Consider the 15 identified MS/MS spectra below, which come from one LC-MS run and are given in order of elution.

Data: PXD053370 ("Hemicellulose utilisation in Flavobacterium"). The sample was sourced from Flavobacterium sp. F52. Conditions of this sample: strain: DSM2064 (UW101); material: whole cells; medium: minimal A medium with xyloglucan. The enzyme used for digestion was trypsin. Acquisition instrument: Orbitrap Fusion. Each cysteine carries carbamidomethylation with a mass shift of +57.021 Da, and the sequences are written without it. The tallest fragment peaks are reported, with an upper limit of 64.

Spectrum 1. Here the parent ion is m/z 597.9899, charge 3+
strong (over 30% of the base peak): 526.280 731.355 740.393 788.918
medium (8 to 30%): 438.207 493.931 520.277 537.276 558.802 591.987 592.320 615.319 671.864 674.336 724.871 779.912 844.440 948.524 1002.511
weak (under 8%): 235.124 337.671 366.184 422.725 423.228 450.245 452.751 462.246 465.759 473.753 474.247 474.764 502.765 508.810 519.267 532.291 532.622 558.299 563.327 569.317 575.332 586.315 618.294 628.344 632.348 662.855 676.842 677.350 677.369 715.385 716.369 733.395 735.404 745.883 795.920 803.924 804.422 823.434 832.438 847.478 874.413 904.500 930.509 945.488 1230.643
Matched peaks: 450.25 -> y3 +KM(+15.99)R, 563.33 -> y4 +L, 677.37 -> y5 +N, 874.41 -> b9, 1002.51 -> b10 +K, 558.30 -> b11 2+ +L, 615.32 -> b12 2+ +N, 671.86 -> b13 2+ +L, 662.86 -> b13-H2O 2+, 591.99 -> prec-H2O 3+, 592.32 -> prec-NH3 3+, 558.80 -> b11 2+ isotope
Potential peptides:
- IEGTTSLDGKLNLKM(+15.99)R	0.90
Mods: oxidation on M15
Theoretical neutral mass: 1790.9560 Da
Bonds covered: 5 of 15
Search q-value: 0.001
Measured neutral mass: 1790.948 Da

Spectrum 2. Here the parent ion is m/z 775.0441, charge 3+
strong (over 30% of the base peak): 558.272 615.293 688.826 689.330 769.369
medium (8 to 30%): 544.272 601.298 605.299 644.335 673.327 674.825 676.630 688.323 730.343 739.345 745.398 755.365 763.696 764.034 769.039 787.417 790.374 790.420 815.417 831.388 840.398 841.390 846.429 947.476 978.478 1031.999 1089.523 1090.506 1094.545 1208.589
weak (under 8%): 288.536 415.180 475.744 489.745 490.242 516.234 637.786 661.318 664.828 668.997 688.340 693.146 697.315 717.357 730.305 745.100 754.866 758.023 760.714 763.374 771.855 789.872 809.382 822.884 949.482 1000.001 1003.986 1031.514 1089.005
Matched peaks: 644.34 -> y6, 846.43 -> y8 +TT, 947.48 -> y9 +T, 1094.55 -> y10 +F, 1208.59 -> y11 +N, 673.33 -> y12 2+ +H, 669.00 -> y18 3+, 1031.51 -> y19 2+ +G, 815.42 -> b8, 978.48 -> b9 +Y, 489.75 -> b9 2+, 558.27 -> b10 2+ +H, 615.29 -> b11 2+ +N, 688.83 -> b12 2+ +F, 739.35 -> b13 2+ +T, 789.87 -> b14 2+ +T, 840.40 -> b15 2+ +T, 1089.01 -> b20 2+, 730.34 -> b13-H2O 2+, 831.39 -> b15-H2O 2+, 787.42 -> a8, 769.04 -> prec-H2O 3+, 769.37 -> prec-NH3 3+, 490.24 -> b9 2+ isotope, 689.33 -> b12 2+ isotope
Potential peptides:
- FNGGRPSVYHNFTTTPNNTAK	0.99
Mods: none
Theoretical neutral mass: 2322.1141 Da
Bonds covered: 11 of 20
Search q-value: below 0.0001
Measured neutral mass: 2322.110 Da

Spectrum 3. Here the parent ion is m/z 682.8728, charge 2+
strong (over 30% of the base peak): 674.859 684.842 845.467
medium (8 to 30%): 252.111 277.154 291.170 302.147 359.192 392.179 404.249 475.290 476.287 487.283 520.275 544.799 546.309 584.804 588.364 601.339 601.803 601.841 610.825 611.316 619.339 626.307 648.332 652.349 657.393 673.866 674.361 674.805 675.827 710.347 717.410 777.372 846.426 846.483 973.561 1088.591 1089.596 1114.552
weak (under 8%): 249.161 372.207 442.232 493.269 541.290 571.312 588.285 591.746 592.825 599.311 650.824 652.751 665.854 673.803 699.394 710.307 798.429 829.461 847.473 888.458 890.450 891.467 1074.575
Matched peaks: 291.17 -> y3 +GSK, 404.25 -> y4 +L, 475.29 -> y5 +A, 588.36 -> y6 +I, 717.41 -> y7 +E, 845.47 -> y8 +Q, 973.56 -> y9 +K, 487.28 -> y9 2+, 1088.59 -> y10 +D, 544.80 -> y10 2+, 601.34 -> y11 2+ +L, 277.15 -> b2 +YL, 392.18 -> b3 +D, 520.28 -> b4 +K, 648.33 -> b5 +Q, 777.37 -> b6 +E, 890.45 -> b7 +I, 1074.58 -> b9 +AL, 699.39 -> y7-H2O, 592.83 -> y11-NH3 2+, 249.16 -> a2, 673.87 -> prec-H2O 2+, 674.36 -> prec-NH3 2+, 601.84 -> y11 2+ isotope, 1089.60 -> y10 isotope
Potential peptides:
- YLDKQEIALGSK	0.99
Mods: none
Theoretical neutral mass: 1363.7347 Da
Bonds covered: 9 of 11
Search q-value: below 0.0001
Measured neutral mass: 1363.731 Da

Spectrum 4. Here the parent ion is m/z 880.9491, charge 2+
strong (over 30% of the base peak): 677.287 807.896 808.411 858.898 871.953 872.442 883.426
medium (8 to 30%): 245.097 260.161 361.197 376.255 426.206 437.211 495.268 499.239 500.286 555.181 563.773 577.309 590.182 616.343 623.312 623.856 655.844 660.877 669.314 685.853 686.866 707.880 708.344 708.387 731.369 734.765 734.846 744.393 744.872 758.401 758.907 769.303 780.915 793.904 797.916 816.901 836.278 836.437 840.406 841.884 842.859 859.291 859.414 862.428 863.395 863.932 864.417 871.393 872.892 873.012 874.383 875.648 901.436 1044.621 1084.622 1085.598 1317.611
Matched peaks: 376.26 -> y3 +TKK, 1084.62 -> y9, 707.88 -> y12 2+ +SKD, 758.40 -> y13 2+ +T, 677.29 -> b6, 807.90 -> b14 2+, 655.84 -> y11-NH3 2+, 734.85 -> b13-H2O 2+, 871.95 -> prec-H2O 2+, 872.44 -> prec-NH3 2+, 495.27 -> int(PLHF), 708.39 -> y12 2+ isotope, 758.91 -> y13 2+ isotope
Potential peptides:
- NMTSKDPLHFVDTKK	0.90
Mods: none
Theoretical neutral mass: 1759.8927 Da
Bonds covered: 5 of 14
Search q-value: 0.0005
Measured neutral mass: 1759.884 Da

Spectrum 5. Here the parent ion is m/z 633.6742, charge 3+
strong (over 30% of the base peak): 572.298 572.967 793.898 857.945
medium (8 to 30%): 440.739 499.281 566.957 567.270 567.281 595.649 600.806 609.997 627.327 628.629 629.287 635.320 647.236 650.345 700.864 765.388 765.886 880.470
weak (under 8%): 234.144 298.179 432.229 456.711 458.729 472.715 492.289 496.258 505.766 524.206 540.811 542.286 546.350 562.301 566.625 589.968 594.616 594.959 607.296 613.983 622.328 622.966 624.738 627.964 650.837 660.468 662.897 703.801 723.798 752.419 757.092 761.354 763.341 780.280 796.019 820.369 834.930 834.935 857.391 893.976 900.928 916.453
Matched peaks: 916.45 -> y7, 458.73 -> y7 2+, 600.81 -> y9 2+ +QR, 650.35 -> y10 2+ +V, 700.86 -> y11 2+ +T, 765.39 -> y12 2+ +E, 793.90 -> y13 2+ +G, 857.95 -> y14 2+ +K, 572.30 -> y14 3+, 610.00 -> y15 3+ +L, 499.28 -> b5, 492.29 -> b9 2+, 540.81 -> b10 2+ +P, 765.89 -> y12 2+ isotope
Potential peptides:
- ALKGETVQRPPVWMMR	0.99
Mods: none
Theoretical neutral mass: 1898.0019 Da
Bonds covered: 9 of 15
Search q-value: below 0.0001
Measured neutral mass: 1898.001 Da

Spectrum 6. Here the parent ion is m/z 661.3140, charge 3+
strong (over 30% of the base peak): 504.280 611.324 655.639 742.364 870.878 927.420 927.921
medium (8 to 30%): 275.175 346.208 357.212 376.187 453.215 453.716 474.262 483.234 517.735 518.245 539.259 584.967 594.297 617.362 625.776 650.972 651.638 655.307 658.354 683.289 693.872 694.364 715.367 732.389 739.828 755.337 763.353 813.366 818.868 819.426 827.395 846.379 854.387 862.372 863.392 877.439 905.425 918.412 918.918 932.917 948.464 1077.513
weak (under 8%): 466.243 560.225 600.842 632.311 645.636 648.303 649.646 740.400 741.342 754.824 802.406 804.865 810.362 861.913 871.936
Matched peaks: 346.21 -> y3 +AQK, 474.26 -> y4 +Q, 611.32 -> y5 +H, 742.36 -> y6 +M, 905.43 -> y7 +Y, 453.22 -> y7 2+, 517.74 -> y8 2+ +E, 625.78 -> y10 2+ +SE, 683.29 -> y11 2+ +D, 739.83 -> y12 2+ +I, 813.37 -> y13 2+ +F, 870.88 -> y14 2+ +D, 927.42 -> y15 2+ +L, 357.21 -> b3 +KLD, 504.28 -> b4 +F, 617.36 -> b5 +I, 732.39 -> b6 +D, 819.43 -> b7 +S, 948.46 -> b8 +E, 1077.51 -> b9 +E, 539.26 -> b9 2+, 818.87 -> b13 2+, 854.39 -> b14 2+ +A, 918.41 -> b15 2+ +Q, 594.30 -> y5-NH3, 862.37 -> y14-NH3 2+, 715.37 -> b6-NH3, 810.36 -> b13-NH3 2+, 655.31 -> prec-H2O 3+, 655.64 -> prec-NH3 3+, 376.19 -> int(LDF), 560.23 -> int(YMHQ), 918.92 -> b15 2+ isotope, 927.92 -> y15 2+ isotope
Potential peptides:
- KLDFIDSEEYMHQAQK	0.99
Mods: none
Theoretical neutral mass: 1980.9251 Da
Bonds covered: 15 of 15
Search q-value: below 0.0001
Measured neutral mass: 1980.920 Da

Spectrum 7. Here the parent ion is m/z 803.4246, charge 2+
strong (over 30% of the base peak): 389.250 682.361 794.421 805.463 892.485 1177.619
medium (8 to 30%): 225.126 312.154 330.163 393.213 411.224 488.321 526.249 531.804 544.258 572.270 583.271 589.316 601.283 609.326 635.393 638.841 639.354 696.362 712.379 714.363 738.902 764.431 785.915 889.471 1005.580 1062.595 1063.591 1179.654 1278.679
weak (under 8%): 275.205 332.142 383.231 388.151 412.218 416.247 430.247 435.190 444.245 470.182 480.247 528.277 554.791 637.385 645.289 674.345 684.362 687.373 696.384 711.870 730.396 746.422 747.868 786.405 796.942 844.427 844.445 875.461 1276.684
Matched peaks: 275.21 -> y2 +KK, 389.25 -> y3 +N, 488.32 -> y4 +V, 635.39 -> y5 +F, 764.43 -> y6 +E, 892.49 -> y7 +Q, 1005.58 -> y8 +I, 1062.60 -> y9 +G, 531.80 -> y9 2+, 1177.62 -> y10 +D, 589.32 -> y10 2+, 1276.68 -> y11 +V, 638.84 -> y11 2+, 682.36 -> y12 2+ +S, 738.90 -> y13 2+ +L, 330.16 -> b3 +ELS, 544.26 -> b5 +VD, 601.28 -> b6 +G, 714.36 -> b7 +I, 746.42 -> y6-H2O, 875.46 -> y7-NH3, 730.40 -> y13-NH3 2+, 225.13 -> b2-H2O, 312.15 -> b3-H2O, 411.22 -> b4-H2O, 526.25 -> b5-H2O, 583.27 -> b6-H2O, 696.36 -> b7-H2O, 794.42 -> prec-H2O 2+
Potential peptides:
- ELSVDGIQEFVNKK	0.99
Mods: none
Theoretical neutral mass: 1604.8410 Da
Bonds covered: 12 of 13
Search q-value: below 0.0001
Measured neutral mass: 1604.835 Da

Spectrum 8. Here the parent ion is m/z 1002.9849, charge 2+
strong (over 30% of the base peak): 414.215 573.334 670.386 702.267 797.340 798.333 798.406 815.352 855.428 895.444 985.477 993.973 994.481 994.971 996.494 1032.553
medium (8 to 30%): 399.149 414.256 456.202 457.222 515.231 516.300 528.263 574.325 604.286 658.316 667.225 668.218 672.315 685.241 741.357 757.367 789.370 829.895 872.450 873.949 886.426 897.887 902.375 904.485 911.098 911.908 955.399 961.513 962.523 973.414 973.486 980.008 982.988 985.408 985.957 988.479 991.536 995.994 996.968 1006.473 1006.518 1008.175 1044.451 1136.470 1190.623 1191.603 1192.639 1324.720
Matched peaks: 573.33 -> y6, 904.49 -> y9 +SLM, 961.51 -> y10 +G, 1032.55 -> y11 +A, 1190.62 -> y13 +SA, 895.44 -> y18 2+, 702.27 -> b6, 815.35 -> b7 +L, 902.38 -> b8 +S, 973.41 -> b9 +A, 1044.45 -> b10 +A, 886.43 -> y18-H2O 2+, 685.24 -> b6-NH3, 797.34 -> b7-H2O, 798.33 -> b7-NH3, 955.40 -> b9-H2O, 993.97 -> prec-H2O 2+, 994.48 -> prec-NH3 2+, 962.52 -> y10 isotope
Potential peptides:
- TNQNDELSAAGSLMGNALAK	0.90
Mods: none
Theoretical neutral mass: 2003.9582 Da
Bonds covered: 8 of 19
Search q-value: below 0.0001
Measured neutral mass: 2003.955 Da

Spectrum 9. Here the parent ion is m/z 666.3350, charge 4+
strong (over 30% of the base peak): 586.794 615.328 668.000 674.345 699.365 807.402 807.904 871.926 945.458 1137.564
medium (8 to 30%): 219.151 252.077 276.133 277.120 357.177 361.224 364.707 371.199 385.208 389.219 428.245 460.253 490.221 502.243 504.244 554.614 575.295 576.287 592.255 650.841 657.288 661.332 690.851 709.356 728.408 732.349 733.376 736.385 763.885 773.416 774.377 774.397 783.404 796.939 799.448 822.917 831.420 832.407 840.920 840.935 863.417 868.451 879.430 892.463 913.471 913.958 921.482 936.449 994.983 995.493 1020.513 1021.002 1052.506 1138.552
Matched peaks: 371.20 -> y3 +HSK, 502.24 -> y4 +M, 615.33 -> y5 +L, 728.41 -> y6 +I, 364.71 -> y6 2+, 799.45 -> y7 +A, 586.79 -> y10 2+ +PEM(+15.99), 650.84 -> y11 2+ +K, 699.37 -> y12 2+ +P, 763.89 -> y13 2+ +E, 807.40 -> y14 2+ +S, 871.93 -> y15 2+ +E, 945.46 -> y16 2+ +F, 994.98 -> y17 2+ +V, 1052.51 -> y18 2+ +D, 1137.56 -> y20 2+ +GL, 831.42 -> y22 3+ +FA, 389.22 -> b4, 674.35 -> b7 +GLD, 773.42 -> b8 +V, 690.85 -> y12-NH3 2+, 863.42 -> y15-NH3 2+, 936.45 -> y16-H2O 2+, 1020.51 -> y18-CH4SO 2+, 361.22 -> a4, 276.13 -> int(FAG), 277.12 -> int(FE), 357.18 -> int(AGLD), 385.21 -> int(GLDV), 807.90 -> y14 2+ isotope, 995.49 -> y17 2+ isotope
Potential peptides:
- VAFAGLDVFESEPKPEM(+15.99)AILMHSK	0.99
Mods: oxidation on M17
Theoretical neutral mass: 2661.3182 Da
Bonds covered: 16 of 23
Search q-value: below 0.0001
Measured neutral mass: 2661.311 Da

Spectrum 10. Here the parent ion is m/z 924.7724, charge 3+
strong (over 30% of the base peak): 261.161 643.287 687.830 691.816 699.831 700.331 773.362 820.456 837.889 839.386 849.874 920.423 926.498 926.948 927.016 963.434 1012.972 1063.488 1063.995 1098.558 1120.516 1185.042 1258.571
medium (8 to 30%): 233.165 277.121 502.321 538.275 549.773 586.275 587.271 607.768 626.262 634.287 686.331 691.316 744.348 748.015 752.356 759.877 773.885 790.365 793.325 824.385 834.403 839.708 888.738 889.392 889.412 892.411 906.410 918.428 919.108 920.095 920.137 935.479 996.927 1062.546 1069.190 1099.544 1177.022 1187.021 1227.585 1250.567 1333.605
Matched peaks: 502.32 -> y4, 820.46 -> y7 +GNF, 935.48 -> y8 +D, 1098.56 -> y9 +Y, 549.77 -> y9 2+, 1227.59 -> y10 +E, 687.83 -> y11 2+ +F, 586.28 -> b10 2+, 643.29 -> b11 2+ +N, 699.83 -> b12 2+ +L, 773.36 -> b13 2+ +F, 837.89 -> b14 2+ +E, 634.29 -> b11-H2O 2+, 691.32 -> b12-NH3 2+, 996.93 -> b17-NH3 2+, 919.11 -> prec-NH3 3+, 691.82 -> b12-NH3 2+ isotope, 700.33 -> b12 2+ isotope
Potential peptides:
- AEQSENRQDLNLFEYDGNFEIIK	0.90
Mods: none
Theoretical neutral mass: 2771.3039 Da
Bonds covered: 8 of 22
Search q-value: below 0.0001
Measured neutral mass: 2771.295 Da

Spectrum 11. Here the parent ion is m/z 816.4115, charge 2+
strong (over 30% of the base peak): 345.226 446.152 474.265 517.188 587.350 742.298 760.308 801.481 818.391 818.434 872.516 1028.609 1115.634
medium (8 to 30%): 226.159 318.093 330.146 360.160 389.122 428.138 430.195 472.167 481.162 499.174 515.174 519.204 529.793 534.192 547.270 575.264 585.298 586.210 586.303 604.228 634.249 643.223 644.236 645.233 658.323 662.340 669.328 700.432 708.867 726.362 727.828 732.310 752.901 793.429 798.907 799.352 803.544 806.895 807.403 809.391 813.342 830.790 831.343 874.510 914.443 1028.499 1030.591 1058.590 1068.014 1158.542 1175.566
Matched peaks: 345.23 -> y3 +GIR, 474.27 -> y4 +E, 587.35 -> y5 +L, 700.43 -> y6 +I, 801.48 -> y7 +T, 872.52 -> y8 +A, 1028.61 -> y10 +GV, 1115.63 -> y11 +S, 708.87 -> y14 2+ +DDA, 446.15 -> b5, 517.19 -> b6 +A, 604.23 -> b7 +S, 760.31 -> b9 +GV, 831.34 -> b10 +A, 1158.54 -> b13 +TIL, 428.14 -> b5-H2O, 499.17 -> b6-H2O, 586.21 -> b7-H2O, 643.22 -> b8-H2O, 742.30 -> b9-H2O, 813.34 -> b10-H2O, 732.31 -> a9, 807.40 -> prec-H2O 2+, 318.09 -> int(SDD)
Potential peptides:
- GASDDASGVATILEGIR	0.99
Mods: none
Theoretical neutral mass: 1630.8162 Da
Bonds covered: 10 of 16
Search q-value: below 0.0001
Measured neutral mass: 1630.808 Da

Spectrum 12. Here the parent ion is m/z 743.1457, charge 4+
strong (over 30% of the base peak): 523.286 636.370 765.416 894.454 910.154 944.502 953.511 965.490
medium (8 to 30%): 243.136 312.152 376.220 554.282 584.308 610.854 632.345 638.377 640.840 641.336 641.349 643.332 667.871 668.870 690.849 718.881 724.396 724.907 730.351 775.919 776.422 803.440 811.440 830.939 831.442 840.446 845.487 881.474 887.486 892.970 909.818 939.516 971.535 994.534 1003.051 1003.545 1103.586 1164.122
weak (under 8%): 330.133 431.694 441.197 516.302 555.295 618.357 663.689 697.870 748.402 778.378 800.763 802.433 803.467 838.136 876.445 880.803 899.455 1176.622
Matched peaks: 376.22 -> y4, 523.29 -> y5 +F, 636.37 -> y6 +I, 765.42 -> y7 +E, 894.45 -> y8 +E, 965.49 -> y9 +A, 724.40 -> y14 2+, 1164.12 -> y22 2+, 776.42 -> y22 3+, 880.80 -> y25 3+ +ELA, 909.82 -> y26 3+ +S, 243.14 -> b2 +EL, 643.33 -> b6, 811.44 -> b15 2+, 953.51 -> b18 2+ +GIN, 1003.05 -> b19 2+ +V, 618.36 -> y6-H2O, 876.45 -> y8-H2O, 840.45 -> y16-H2O 2+, 312.15 -> b3-H2O, 441.20 -> b4-H2O, 554.28 -> b5-H2O, 802.43 -> b15-H2O 2+, 830.94 -> b16-H2O 2+, 831.44 -> b16-NH3 2+, 887.49 -> b17-H2O 2+, 944.50 -> b18-H2O 2+, 994.53 -> b19-NH3 2+, 910.15 -> y26 3+ isotope, 1003.55 -> b19 2+ isotope
Potential peptides:
- ELSELAPLHNPAHLVGINVAEEIFASAK	0.90
Mods: none
Theoretical neutral mass: 2968.5658 Da
Bonds covered: 12 of 27
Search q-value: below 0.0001
Measured neutral mass: 2968.554 Da

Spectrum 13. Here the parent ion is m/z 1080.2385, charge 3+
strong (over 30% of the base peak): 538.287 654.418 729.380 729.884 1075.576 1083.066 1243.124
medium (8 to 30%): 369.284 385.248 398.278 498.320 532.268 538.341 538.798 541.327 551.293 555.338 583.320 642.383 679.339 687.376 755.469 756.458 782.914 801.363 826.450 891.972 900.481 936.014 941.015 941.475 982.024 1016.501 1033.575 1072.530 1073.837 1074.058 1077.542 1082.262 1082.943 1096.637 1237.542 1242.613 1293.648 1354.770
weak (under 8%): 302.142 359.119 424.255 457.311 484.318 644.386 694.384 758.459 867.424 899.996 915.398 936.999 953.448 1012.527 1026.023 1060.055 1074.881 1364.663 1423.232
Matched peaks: 532.27 -> y4, 679.34 -> y5 +F, 1075.58 -> y9, 538.29 -> y9 2+, 729.38 -> y13 2+, 1242.61 -> y22 2+, 484.32 -> b5, 654.42 -> b7 +AV, 755.47 -> b8 +T, 1096.64 -> b11 +PIM, 583.32 -> int(PIMIQ), 729.88 -> y13 2+ isotope, 1243.12 -> y22 2+ isotope
Potential peptides:
- AVIISAVTPIMIQNESNPEGVPLSVFDEIR	0.90
Mods: none
Theoretical neutral mass: 3237.6955 Da
Bonds covered: 8 of 29
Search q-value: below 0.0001
Measured neutral mass: 3237.694 Da

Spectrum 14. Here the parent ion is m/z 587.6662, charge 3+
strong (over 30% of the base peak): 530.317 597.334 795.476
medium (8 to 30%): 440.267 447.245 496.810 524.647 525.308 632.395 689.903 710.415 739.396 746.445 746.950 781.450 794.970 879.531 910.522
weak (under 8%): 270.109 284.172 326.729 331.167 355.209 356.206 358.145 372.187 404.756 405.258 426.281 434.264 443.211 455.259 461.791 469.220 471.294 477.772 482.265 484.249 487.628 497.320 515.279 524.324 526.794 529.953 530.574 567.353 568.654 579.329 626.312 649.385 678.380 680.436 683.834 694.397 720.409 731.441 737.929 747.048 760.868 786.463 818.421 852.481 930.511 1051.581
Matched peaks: 284.17 -> y2 +HK, 355.21 -> y3 +A, 484.25 -> y4 +E, 597.33 -> y5 +L, 710.42 -> y6 +I, 781.45 -> y7 +A, 455.26 -> y8 2+ +Q, 632.40 -> y11 2+ +KII, 689.90 -> y12 2+ +D, 746.45 -> y13 2+ +L, 794.97 -> y14 2+ +P, 530.32 -> y14 3+, 270.11 -> b3 +GDP, 626.31 -> b6 +LDK, 739.40 -> b7 +I, 852.48 -> b8 +I, 1051.58 -> b10 +QA, 579.33 -> y5-H2O, 737.93 -> y13-NH3 2+, 786.46 -> y14-NH3 2+, 482.27 -> b9-NH3 2+, 680.44 -> int(PLDKII), 746.95 -> y13 2+ isotope, 795.48 -> y14 2+ isotope
Potential peptides:
- GDPLDKIIQAILEAHK	0.99
Mods: none
Theoretical neutral mass: 1759.9832 Da
Bonds covered: 13 of 15
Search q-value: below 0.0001
Measured neutral mass: 1759.977 Da

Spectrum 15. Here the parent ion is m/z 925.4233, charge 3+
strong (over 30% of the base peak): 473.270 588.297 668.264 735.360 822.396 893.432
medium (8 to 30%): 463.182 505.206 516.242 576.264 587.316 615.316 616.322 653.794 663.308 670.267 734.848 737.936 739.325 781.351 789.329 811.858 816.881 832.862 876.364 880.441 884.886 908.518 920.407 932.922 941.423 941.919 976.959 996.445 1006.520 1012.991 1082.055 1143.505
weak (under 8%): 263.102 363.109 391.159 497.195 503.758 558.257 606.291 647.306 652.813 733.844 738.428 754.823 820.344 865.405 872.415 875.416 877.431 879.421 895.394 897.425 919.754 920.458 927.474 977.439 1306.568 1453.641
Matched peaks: 473.27 -> y5, 588.30 -> y6 +D, 735.36 -> y7 +F, 822.40 -> y8 +S, 893.43 -> y9 +A, 1006.52 -> y10 +L, 503.76 -> y10 2+, 734.85 -> y14 2+, 263.10 -> b2 +DF, 391.16 -> b3 +Q, 505.21 -> b4 +N, 668.26 -> b5 +Y, 781.35 -> b6 +L, 895.39 -> b7 +N, 996.45 -> b8 +T, 1143.51 -> b9 +F, 1306.57 -> b10 +Y, 1453.64 -> b11 +F, 875.42 -> y9-H2O, 652.81 -> y13-NH3 2+, 919.75 -> prec-NH3 3+, 463.18 -> int(FADE)
Potential peptides:
- DFQNYLNTFYFADELASFDPATGK	0.99
Mods: none
Theoretical neutral mass: 2773.2548 Da
Bonds covered: 16 of 23
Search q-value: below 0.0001
Measured neutral mass: 2773.248 Da